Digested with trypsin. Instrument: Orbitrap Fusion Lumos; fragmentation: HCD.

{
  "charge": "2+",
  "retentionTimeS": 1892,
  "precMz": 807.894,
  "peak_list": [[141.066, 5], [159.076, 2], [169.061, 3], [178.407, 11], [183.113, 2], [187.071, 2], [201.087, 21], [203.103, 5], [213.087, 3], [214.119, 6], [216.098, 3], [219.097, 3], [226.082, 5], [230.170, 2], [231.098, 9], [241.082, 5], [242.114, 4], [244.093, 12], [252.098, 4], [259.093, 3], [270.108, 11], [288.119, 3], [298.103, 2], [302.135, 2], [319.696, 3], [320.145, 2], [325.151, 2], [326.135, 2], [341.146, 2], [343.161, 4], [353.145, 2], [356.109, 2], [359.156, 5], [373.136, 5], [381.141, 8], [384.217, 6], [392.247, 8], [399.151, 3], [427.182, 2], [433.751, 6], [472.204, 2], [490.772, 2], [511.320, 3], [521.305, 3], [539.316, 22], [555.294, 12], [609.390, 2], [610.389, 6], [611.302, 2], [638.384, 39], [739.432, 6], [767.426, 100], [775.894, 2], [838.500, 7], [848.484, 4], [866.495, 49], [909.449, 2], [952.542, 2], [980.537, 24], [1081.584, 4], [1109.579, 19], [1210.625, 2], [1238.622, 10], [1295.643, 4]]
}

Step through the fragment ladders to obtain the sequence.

Precursor m/z 807.894 at 2+ works out to 1613.773 Da neutral mass.

From the N-terminus, the b series, with one proton (1.007) as its origin:
b1 392.247: +391.240 = S with the terminal +304.21
b2 539.316: +147.069 = F
b3 638.384: +99.068 = V
b4 767.426: +129.042 = E
b5 866.495: +99.069 = V
b6 980.537: +114.042 = N
b7 1109.579: +129.042 = E
b8 1238.622: +129.043 = E
b9 1295.643: +57.021 = G
Step from the last b ion to MH+ less water: 301.13 = an unread stretch

Partial sequence: (+304.21)-SFVEVNEEG[301.13].

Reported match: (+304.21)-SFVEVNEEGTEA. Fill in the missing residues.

TEA accounts for the 301.13 gap (calc. 301.127).
Calculated mass 1613.775 Da; observed 1613.773 Da.

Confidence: near certain
Ion assignments: [(767.426, "b4"), (866.495, "b5"), (638.384, "b3"), (980.537, "b6"), (539.316, "b2"), (201.087, "y2-H2O"), (1109.579, "b7"), (244.093, "internal-NE"), (270.108, "internal-EGT-H2O"), (1238.622, "b8"), (231.098, "internal-TE"), (392.247, "b1"), (838.500, "a5"), (610.389, "a3"), (214.119, "internal-VN"), (739.432, "a4"), (241.082, "internal-EE-H2O"), (226.082, "internal-NE-H2O"), (141.066, "internal-GT-H2O"), (373.136, "internal-NEE"), (359.156, "y4-H2O"), (203.103, "internal-TE-CO"), (1295.643, "b9"), (1081.584, "a7"), (343.161, "internal-EVN"), (848.484, "b5-H2O"), (511.320, "a2"), (259.093, "internal-EE"), (169.061, "internal-EG-H2O"), (288.119, "internal-EGT"), (213.087, "internal-TE-H2O"), (521.305, "b2-H2O"), (216.098, "internal-NE-CO"), (219.097, "y2"), (159.076, "internal-GT"), (1210.625, "a8"), (952.542, "a6"), (320.145, "y3"), (325.151, "internal-EVN-H2O"), (302.135, "y3-H2O"), (472.204, "internal-EVNE"), (187.071, "internal-EG")]